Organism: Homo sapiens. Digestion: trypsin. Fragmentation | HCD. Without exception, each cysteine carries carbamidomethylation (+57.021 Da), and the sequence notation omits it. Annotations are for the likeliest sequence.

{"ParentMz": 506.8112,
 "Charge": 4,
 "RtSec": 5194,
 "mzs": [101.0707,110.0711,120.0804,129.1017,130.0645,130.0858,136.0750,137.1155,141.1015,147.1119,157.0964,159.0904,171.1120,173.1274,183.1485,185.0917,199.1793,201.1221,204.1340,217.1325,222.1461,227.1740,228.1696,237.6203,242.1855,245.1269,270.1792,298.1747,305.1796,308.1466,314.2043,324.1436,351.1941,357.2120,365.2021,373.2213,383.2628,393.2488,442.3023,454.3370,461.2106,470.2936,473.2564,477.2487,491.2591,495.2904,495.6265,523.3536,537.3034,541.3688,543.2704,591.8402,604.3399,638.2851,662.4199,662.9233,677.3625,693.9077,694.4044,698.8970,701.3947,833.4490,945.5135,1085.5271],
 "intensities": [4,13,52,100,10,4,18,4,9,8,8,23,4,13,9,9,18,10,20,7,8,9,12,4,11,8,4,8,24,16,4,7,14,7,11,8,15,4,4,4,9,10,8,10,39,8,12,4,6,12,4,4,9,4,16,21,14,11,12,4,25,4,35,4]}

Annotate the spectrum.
{"y1-H2O": 129.1017, "imm(F)": 120.0804, "y4": 491.2591, "y8": 945.5135, "y6": 701.3947, "y3": 305.1796, "imm(W)": 159.0904, "b12^2 isotope": 662.9233, "y2": 204.1340, "internal LL-CO": 199.1793, "b12^2": 662.4199, "internal LS-CO": 173.1274, "b5": 541.3688, "y12^2 isotope": 694.4044, "y13^3 isotope": 495.6265, "b2": 228.1696, "y12^2": 693.9077, "internal KL": 242.1855, "internal LS": 201.1221, "internal SP": 185.0917, "internal LL": 227.1740, "y5": 604.3399, "y13^3": 495.2904, "internal KPF": 373.2213, "y1": 147.1119, "internal LSP": 298.1747, "y8^2": 473.2564, "internal PF": 245.1269, "internal SP-CO": 157.0964, "internal PF-CO": 217.1325, "y9^2": 537.3034, "y1-NH3": 130.0858, "b5-H2O": 523.3536, "internal KLLS": 442.3023, "internal LLS": 314.2043, "b4": 454.3370, "y4-NH3^2": 237.6203}

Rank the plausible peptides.
1. VKLLSPSILKPFPLWTGK | 99%